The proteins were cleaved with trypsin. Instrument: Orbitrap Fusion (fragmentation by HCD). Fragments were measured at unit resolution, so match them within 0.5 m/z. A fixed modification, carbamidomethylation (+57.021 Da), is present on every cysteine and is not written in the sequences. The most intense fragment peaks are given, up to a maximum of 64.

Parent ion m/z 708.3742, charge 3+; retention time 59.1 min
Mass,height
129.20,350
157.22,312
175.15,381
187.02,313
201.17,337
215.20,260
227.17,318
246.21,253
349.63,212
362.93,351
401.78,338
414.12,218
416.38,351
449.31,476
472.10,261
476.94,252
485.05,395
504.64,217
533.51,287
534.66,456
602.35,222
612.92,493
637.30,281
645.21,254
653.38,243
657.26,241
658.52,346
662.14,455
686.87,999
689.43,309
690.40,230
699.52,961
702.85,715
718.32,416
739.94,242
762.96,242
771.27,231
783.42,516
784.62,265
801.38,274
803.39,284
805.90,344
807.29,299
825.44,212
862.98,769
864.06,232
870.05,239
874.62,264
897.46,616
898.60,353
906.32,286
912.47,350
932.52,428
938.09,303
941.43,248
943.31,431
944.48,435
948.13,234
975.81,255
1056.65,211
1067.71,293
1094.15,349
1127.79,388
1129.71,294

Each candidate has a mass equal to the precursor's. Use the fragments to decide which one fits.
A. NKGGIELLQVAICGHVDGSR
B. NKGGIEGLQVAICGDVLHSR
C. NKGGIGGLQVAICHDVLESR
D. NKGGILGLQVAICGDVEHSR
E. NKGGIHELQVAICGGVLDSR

B - NKGGIEGLQVAICGDVLHSR.

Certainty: near certain, 99%
Interpreted peaks: y1 at 175.15, a2 at 215.20, b9 2+ at 449.31, b11 2+ at 534.66, b14 2+ at 699.52, y14 2+ at 762.96, y7 at 783.42, y7 isotope at 784.62, b17 2+ at 862.98, b9 at 897.46, b9 isotope at 898.60, y17 2+ at 912.47, y18 2+ at 941.43, y8 at 943.31, y9 at 1056.65, b11 at 1067.71